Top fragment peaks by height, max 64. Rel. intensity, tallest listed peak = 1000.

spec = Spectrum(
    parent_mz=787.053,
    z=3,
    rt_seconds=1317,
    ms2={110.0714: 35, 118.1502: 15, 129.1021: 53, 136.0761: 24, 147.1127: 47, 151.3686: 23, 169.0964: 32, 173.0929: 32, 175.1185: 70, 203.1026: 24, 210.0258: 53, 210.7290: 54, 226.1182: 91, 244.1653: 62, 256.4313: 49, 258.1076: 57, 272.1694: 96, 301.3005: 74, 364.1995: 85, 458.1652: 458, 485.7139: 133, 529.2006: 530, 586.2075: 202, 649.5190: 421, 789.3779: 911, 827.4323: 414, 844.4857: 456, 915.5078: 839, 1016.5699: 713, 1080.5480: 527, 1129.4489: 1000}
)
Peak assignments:
y1 +K 147.1127
y7 844.4857
y8 +A 915.5078
y9 +T 1016.5699
b3 +[Formyl]-EYH 458.1652
b4 +A 529.2006
b10 1129.4489
y1-H2O 129.1021
internal AP 169.0964
internal TA 173.0929
internal TT 203.1026
internal EQ 258.1076
immonium H 110.0714
immonium Y 136.0761
Proposed sequence: [Formyl]-EYHAPTEGSELTTAQAEQLKK - 40%
Measured neutral mass: 2358.137 Da

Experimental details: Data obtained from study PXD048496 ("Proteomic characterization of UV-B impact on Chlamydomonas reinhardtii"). Source organism: Chlamydomonas reinhardtii. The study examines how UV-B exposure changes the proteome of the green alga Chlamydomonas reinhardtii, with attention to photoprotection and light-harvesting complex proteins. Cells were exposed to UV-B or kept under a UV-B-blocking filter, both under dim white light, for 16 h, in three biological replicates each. Recorded for this sample: material: cells, membrane-enriched pellet; treatment: UV-B; time: 16 h; medium: High Salt Medium. Digestion was done with trypsin. The mass spectrometer used for acquisition was Q Exactive HF.